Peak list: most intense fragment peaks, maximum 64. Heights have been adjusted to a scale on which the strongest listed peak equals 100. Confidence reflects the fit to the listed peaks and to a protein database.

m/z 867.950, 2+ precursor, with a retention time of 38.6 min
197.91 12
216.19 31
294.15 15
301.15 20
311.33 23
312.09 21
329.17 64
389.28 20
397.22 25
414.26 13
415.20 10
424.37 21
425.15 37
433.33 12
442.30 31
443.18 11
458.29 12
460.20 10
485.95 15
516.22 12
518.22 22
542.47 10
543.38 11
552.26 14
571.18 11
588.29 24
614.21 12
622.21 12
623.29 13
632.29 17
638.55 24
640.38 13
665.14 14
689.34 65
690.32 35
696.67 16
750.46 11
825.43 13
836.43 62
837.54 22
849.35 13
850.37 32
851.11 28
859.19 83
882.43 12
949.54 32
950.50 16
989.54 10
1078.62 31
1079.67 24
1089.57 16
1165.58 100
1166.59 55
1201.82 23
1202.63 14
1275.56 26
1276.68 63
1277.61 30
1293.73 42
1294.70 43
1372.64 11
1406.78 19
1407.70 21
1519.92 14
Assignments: 389.28 = y3 | 518.22 = y4 | 632.29 = y5 | 689.34 = y6 | 836.43 = y7 | 949.54 = y8 | 1078.62 = y9 | 1165.58 = y10 | 1293.73 = y11 | 1406.78 = y12 | 1519.92 = y13 | 216.19 = b2 | 329.17 = b3 | 442.30 = b4 | 1276.68 = y11-NH3 | 311.33 = b3-H2O | 424.37 = b4-H2O | 552.26 = b5-H2O | 640.38 = b6-NH3 | 882.43 = b8-NH3 | 301.15 = a3 | 414.26 = a4 | 859.19 = parent-H2O^2 | 443.18 = b4 iso1 | 690.32 = y6 iso1 | 837.54 = y7 iso1 | 950.50 = y8 iso1 | 1079.67 = y9 iso1 | 1166.59 = y10 iso1 | 1277.61 = y11-NH3 iso1 | 1407.70 = y12 iso1
Matches:
- QSLLQSELFGNELEK (confidence 0.99)
Formula: C76H123N19O27; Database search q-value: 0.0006; Stretches of unproven order: Q1-S2, L13-K15

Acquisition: Sample details: organism: enrichment culture (Acetobacterium wieringae and Comamonas sp.); material: cells; medium: H2/bicarbonate minimal medium; treatment: isoprene; time: 10 days. The peptides result from digestion with trypsin. Setup: Orbitrap Fusion Lumos, HCD. Expect fragment mass errors of up to 0.5 m/z.